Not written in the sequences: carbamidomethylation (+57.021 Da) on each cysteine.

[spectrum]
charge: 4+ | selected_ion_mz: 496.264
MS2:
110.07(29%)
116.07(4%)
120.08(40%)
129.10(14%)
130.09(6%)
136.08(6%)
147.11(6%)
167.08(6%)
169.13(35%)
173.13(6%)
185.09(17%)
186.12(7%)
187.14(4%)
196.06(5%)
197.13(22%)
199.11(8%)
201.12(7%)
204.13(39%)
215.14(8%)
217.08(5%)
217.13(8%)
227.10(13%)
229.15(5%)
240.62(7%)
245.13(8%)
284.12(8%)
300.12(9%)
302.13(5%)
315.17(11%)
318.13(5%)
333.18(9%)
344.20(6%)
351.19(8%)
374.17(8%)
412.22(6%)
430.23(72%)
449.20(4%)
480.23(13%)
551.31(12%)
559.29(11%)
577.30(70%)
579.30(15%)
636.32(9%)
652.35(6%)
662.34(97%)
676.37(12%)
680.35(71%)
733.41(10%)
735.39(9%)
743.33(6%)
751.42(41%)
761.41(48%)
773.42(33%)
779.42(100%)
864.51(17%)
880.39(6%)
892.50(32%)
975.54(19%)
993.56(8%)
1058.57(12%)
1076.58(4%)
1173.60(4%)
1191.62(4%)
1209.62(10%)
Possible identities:
- RGHEVTVITTDPVFPEGK (99%)
Mods: none; Chemical formula: C88H140N24O28; Calculated monoisotopic mass: 1981.0269 Da; Backbone bonds with an ion: 14 of 17; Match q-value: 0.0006; Observed mass: 1981.027 Da; Order not shown by the fragments: R1-H3, T10-D11
Fragment ions:
110.07  immonium H
120.08  immonium F
129.10  y1-H2O
130.09  y1-NH3
147.11  y1
169.13  internal PV-CO
173.13  internal VT-CO
186.12  y2-H2O
187.14  internal IT-CO
197.13  internal PV
199.11  internal PE-CO
201.12  internal VT
204.13  y2
215.14  internal IT
217.08  internal TD
217.13  internal FP-CO
227.10  internal PE
240.62  b4²⁺
245.13  internal FP
284.12  internal PEG
300.12  internal TTD-H2O
315.17  y3-H2O
318.13  internal TTD
333.18  y3
344.20  internal PVF
351.19  b3
374.17  internal FPE
412.22  y4-H2O
430.23  y4
480.23  b4
551.31  a5
559.29  y5-H2O
577.30  y5
579.30  b5
652.35  a6
662.34  b6-H2O
676.37  y6
680.35  b6
751.42  a7
761.41  b7-H2O
773.42  y7
779.42  b7
864.51  a8
892.50  b8
975.54  b9-H2O
993.56  b9
1076.58  b10-H2O
1191.62  b11-H2O
1209.62  b11

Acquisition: Species listed for the study: Spodoptera frugiperda and Trichoplusia ni. Sample conditions: strain: Sf21; material: cells; extract: tryptic peptides, high pH reversed-phase prefractionated; method: MaxQuant Andromeda peak list, HCD FTMS. The digest was prepared with trypsin. Fragments with a clear isotope pattern were recalculated as singly charged ions.